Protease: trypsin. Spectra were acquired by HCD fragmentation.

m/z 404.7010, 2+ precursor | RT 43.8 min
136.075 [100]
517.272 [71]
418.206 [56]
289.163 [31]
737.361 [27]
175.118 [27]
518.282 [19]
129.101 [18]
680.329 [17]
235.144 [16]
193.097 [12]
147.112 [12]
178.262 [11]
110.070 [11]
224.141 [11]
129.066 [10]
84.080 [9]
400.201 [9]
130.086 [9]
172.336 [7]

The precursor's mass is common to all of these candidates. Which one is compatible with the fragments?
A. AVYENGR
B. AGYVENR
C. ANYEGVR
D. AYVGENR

B - AGYVENR. Matched b and y ions stand at 2 for A, 7 for B, 2 for C and 4 for D.

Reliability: almost certain
Marked peaks: y1 = 175.118, y2 = 289.163, y3 = 418.206, y4 = 517.272, y5 = 680.329, y6 = 737.361, b2 = 129.066, y3-H2O = 400.201, imm(Y) = 136.075